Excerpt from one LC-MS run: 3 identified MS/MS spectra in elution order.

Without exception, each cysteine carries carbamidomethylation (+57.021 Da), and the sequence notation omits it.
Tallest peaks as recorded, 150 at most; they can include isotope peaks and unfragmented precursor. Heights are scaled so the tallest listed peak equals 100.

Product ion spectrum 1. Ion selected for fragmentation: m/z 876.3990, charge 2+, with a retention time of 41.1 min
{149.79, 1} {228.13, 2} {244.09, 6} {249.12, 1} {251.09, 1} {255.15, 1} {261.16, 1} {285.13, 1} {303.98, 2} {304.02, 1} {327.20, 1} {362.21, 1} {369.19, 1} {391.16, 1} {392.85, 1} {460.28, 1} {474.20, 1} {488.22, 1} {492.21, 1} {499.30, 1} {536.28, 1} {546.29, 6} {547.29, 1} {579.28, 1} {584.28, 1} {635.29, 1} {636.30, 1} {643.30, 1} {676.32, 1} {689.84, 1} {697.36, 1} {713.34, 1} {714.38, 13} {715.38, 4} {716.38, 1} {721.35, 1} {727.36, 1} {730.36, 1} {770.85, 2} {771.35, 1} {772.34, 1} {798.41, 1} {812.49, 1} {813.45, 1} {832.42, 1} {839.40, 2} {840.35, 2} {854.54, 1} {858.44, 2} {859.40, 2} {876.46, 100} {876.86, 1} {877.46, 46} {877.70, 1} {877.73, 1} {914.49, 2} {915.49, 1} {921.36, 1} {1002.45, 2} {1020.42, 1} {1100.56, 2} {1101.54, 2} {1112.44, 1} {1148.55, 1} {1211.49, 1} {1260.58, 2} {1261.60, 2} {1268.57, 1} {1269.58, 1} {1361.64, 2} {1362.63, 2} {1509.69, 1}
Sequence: DQFTCGETVPAPSTNK - firm
Share of listed intensity explained: 19%
Cleavages seen: 10 of 15
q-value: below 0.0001
Protein match: Diphthamide biosynthesis protein 3 (DPH3, Q1LZC9)
Precursor neutral mass: 1750.783 Da
Order not fixed by the main ion series: D1-Q2, G6-E7, P10-A11, P12-S13, N15-K16
Interpreted peaks: 244.09 [b2] | 249.12 [int(FT)] | 261.16 [y2] | 362.21 [y3] | 391.16 [b3] | 474.20 [b4-18] | 492.21 [b4] | 546.29 [y5] | 547.29 [y5+i] | 714.38 [y7] | 715.38 [y7+i] | 716.38 [y7+2i] | 813.45 [y8] | 914.49 [y9] | 915.49 [y9+i] | 1020.42 [b9-18] | 1100.56 [y11] | 1260.58 [y12] | 1261.60 [y12+i] | 1361.64 [y13]

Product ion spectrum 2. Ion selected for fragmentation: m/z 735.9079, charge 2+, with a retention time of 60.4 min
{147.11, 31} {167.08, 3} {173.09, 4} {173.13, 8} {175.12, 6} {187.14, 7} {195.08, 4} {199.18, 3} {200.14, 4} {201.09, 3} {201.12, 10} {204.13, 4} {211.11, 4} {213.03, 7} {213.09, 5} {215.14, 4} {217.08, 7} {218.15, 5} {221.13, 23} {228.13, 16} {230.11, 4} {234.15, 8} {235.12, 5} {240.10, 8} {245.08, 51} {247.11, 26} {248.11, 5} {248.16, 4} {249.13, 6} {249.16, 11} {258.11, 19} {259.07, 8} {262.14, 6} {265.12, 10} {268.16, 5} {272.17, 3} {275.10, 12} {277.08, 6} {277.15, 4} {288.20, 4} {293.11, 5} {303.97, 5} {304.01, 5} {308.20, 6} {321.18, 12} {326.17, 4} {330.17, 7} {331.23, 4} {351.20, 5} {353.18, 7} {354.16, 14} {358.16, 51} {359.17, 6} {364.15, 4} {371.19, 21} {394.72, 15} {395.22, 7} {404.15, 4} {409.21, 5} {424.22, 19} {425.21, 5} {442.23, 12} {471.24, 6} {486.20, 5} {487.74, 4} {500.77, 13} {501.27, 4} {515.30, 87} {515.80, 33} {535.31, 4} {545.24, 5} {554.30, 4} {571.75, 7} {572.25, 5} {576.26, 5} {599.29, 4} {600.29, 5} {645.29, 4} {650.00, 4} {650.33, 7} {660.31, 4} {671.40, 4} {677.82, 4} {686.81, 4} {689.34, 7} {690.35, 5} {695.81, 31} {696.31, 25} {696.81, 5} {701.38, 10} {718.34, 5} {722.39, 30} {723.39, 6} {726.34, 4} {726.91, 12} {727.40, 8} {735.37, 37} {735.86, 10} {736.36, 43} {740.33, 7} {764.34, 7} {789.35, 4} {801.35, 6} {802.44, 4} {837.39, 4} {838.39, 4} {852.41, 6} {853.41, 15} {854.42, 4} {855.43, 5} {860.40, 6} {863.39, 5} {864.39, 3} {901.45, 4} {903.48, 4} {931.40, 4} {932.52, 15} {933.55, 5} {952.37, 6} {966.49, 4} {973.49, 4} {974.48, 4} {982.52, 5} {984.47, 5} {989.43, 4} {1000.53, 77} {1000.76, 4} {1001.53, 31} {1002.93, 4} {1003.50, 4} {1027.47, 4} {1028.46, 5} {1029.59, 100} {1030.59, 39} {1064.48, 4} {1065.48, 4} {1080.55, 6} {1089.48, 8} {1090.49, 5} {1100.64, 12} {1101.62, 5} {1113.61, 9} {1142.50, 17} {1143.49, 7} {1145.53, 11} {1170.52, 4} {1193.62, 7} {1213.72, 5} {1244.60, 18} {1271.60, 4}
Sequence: QELAPPLPAPQGPR - good
Share of listed intensity explained: 27%
Cleavages seen: 7 of 13
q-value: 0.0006
Protein match: Protein transport protein sec16 (SEC16A, F1N6K7)
Precursor neutral mass: 1469.801 Da
Order not fixed by the main ion series: Q1-E2, P5-L7, P8-A9, P10-G12
Interpreted peaks: 175.12 [y1] | 230.11 [a2] | 240.10 [b2-18] | 258.11 [b2] | 272.17 [y2] | 308.20 [int(PPL)] | 353.18 [b3-18] | 354.16 [b3-17] | 371.19 [b3] | 424.22 [b4-18] | 442.23 [b4] | 515.30 [y10^2] | 515.80 [y10^2+i] | 554.30 [y5] | 722.39 [y7] | 727.40 [prec-17^2] | 1029.59 [y10] | 1030.59 [y10+i] | 1213.72 [y12]
Further peaks fit a co-eluting peptide: DEILPTTPISEQK, charge 2, m/z 735.89; its peaks: 147.11 [y1] | 245.08 [b2] | 358.16 [b3] | 471.24 [b4] | 701.38 [y6] | 903.48 [y8] | 1000.53 [y9] | 1113.61 [y10]

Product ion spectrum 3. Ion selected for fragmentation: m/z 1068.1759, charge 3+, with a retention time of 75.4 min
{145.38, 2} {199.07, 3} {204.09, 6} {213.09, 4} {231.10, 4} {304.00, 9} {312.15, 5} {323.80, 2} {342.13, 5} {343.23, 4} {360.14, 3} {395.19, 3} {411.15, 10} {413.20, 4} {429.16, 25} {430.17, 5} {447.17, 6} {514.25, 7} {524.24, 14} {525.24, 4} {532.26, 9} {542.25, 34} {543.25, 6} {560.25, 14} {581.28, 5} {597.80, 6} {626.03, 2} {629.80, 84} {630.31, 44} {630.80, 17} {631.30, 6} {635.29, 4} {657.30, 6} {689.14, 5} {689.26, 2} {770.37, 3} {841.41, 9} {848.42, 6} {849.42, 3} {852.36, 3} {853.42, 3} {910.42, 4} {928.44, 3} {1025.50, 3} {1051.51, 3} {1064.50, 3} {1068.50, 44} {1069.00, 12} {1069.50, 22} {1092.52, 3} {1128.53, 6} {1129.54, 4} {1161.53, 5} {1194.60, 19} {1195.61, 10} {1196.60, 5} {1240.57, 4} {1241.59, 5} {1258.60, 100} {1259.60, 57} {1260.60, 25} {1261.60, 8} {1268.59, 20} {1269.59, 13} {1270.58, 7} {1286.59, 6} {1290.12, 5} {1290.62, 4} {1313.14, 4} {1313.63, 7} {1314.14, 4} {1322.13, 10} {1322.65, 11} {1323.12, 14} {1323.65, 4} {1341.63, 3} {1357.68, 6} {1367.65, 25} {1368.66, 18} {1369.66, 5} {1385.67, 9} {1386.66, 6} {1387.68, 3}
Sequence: ETESIPPVTM(+15.99)DLASAEGTVPPTDQEM(+15.99)TPVK - good
Share of listed intensity explained: 58%
Cleavages seen: 12 of 29
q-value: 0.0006
Protein match: Microtubule-associated protein 4 (MAP4, P36225)
Precursor neutral mass: 3201.506 Da
Order not fixed by the main ion series: E1-T2, P6-V8, T9-M10, D11-T18, T22-D23, Q24-T27, P28-K30
Interpreted peaks: 213.09 [b2-18] | 231.10 [b2] | 342.13 [b3-18] | 343.23 [y3] | 360.14 [b3] | 429.16 [b4-18] | 430.17 [b4-18+i] | 447.17 [b4] | 524.24 [y9-17^2] | 532.26 [a5] | 542.25 [b5-18] | 543.25 [b5-18+i] | 560.25 [b5] | 581.28 [y10^2] | 597.80 [y11-64^2] | 629.80 [y11^2] | 630.31 [y11^2+i] | 630.80 [y11^2+2i] | 631.30 [y11^2+3i] | 848.42 [y7] | 849.42 [y7+i] | 853.42 [b8] | 928.44 [y18-18^2] | 1051.51 [y20^2] | 1064.50 [y9] | 1194.60 [y11-64] | 1195.61 [y11-64+i] | 1196.60 [y11-64+2i] | 1258.60 [y11] | 1259.60 [y11+i] | 1313.63 [y25-17^2] | 1314.14 [y25-17^2+i] | 1322.13 [y25^2] | 1357.68 [y12]

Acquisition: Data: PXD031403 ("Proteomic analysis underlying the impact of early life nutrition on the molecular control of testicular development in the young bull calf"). Species sampled: Bos taurus. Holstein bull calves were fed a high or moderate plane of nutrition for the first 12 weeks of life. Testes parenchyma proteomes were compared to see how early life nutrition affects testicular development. Sample conditions: material: testes parenchyma. Cleaved with trypsin. Precursors were fragmented using HCD; instrument: Q Exactive.